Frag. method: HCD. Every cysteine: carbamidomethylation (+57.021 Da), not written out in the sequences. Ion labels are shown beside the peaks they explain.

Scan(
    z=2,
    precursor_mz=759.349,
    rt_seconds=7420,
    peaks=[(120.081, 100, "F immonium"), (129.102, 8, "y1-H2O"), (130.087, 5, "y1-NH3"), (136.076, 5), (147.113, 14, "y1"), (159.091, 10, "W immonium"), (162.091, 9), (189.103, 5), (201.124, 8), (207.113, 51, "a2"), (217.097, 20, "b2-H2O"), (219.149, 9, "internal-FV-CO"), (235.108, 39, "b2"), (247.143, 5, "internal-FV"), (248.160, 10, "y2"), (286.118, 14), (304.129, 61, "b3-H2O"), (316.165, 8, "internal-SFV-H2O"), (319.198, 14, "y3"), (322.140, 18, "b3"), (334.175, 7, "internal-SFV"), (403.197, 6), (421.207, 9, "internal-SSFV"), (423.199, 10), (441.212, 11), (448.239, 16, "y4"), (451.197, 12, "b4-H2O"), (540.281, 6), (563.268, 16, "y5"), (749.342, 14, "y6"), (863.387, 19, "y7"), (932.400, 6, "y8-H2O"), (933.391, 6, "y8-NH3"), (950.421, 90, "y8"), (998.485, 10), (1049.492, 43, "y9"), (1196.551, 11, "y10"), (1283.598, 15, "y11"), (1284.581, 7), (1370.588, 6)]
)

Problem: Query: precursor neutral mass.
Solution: 1516.683 Da, calculated as (m/z − 1.00728) × 2.

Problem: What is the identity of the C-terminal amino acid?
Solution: K, that is, lysine.

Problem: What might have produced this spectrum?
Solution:
1) FSSFVSNWDEATK (0.99)

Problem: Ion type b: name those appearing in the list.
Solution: b2 and b3.